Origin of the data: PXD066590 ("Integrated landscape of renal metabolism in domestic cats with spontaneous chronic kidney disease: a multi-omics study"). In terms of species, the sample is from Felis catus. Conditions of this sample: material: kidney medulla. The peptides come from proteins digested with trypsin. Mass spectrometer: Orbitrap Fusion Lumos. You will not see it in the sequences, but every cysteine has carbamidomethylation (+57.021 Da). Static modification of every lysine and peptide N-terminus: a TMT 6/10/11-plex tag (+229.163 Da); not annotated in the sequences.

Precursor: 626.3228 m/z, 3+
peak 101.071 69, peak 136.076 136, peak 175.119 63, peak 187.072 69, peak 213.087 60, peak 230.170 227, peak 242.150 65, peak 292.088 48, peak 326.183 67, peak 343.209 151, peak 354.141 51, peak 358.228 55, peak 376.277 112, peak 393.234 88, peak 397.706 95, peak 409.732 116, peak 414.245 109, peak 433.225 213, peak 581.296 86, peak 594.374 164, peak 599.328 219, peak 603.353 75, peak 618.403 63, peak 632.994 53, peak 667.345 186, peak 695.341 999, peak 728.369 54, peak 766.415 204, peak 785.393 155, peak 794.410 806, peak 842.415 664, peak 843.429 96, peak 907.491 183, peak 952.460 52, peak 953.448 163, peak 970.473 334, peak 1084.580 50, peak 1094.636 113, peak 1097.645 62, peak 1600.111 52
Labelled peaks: 175.12 (y1 +R), 343.21 (y3 +PA), 414.25 (y4 +A), 599.33 (y6 +GQ), 728.37 (y7 +E), 785.39 (y8 +G), 842.42 (y9 +G), 970.47 (y10 +Q), 393.23 (b1 +Y), 581.30 (b3 +MG), 695.34 (b4 +N), 794.41 (b5 +V), 907.49 (b6 +L), 326.18 (y3-NH3), 952.46 (y10-H2O), 953.45 (y10-NH3), 667.35 (a4), 766.42 (a5), 187.07 (GE internal), 242.15 (LQ internal), 101.07 (immonium Q), 136.08 (immonium Y), 230.17 (cleaved tag)
Interpretation: YMGNVLQGGEGQAPAR 99%
Elemental formula: C77[13C]4H130N23[15N]O25S
Monoisotopic mass: 1875.9464 Da
Intensity explained: 78%
Bond coverage: 12 of 15
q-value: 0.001
Protein match: Acetyl-CoA acetyltransferase, mitochondrial (ACAT1, A0ABI7XE45)
Location: 90-105
Specificity: one end was not made by the enzyme